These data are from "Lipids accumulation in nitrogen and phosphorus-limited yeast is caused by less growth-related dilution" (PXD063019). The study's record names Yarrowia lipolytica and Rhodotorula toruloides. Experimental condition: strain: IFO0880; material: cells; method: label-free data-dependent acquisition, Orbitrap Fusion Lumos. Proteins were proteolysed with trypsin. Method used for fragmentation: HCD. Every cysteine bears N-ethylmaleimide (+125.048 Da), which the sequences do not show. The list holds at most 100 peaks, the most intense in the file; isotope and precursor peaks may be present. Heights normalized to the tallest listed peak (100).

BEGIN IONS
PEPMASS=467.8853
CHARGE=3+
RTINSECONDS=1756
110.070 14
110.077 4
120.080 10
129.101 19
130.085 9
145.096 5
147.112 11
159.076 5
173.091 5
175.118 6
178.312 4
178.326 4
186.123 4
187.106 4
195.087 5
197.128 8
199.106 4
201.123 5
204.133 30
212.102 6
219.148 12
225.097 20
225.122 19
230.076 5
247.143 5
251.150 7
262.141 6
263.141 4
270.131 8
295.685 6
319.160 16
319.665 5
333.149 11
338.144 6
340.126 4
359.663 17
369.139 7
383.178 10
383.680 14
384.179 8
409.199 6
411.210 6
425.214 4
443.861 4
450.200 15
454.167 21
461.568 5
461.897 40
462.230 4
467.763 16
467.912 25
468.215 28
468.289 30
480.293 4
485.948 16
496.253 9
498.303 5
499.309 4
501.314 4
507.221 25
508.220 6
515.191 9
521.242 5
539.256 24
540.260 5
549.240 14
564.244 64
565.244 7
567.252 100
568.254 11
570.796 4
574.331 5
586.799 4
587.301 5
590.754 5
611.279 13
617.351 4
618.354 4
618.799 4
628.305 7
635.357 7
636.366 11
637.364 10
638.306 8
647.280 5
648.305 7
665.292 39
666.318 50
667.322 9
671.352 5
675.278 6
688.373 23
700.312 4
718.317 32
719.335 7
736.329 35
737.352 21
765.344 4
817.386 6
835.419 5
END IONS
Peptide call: SHDGGLVATGGMDGK (0.99)
Mods: none
Monoisotopic mass: 1400.6354 Da
Explained intensity: 57%
Residues whose order the peaks leave open: S1-H2
Fragment ions:
110.070,immonium H
129.101,y1-H2O
130.085,y1-NH3
145.096,int. AT-CO
147.112,y1
159.076,int. TG
173.091,int. AT
186.123,y2-H2O
187.106,y2-NH3
204.133,y2
225.097,b2
230.076,int. DGG
319.160,y3
333.149,y7^2
340.126,b3
359.663,y8-H2O^2
409.199,y9-H2O^2
450.200,y4
454.167,b5
507.221,y5
508.220,y5 13C
539.256,a6
540.260,a6 13C
549.240,b6-H2O
564.244,y6
565.244,y6 13C
567.252,b6
568.254,b6 13C
590.754,b13-H2O^2
647.280,y7-H2O
648.305,b7-H2O
665.292,y7
666.318,b7
667.322,b7 13C
718.317,y8-H2O
719.335,b8-H2O
736.329,y8
737.352,b8
817.386,y9-H2O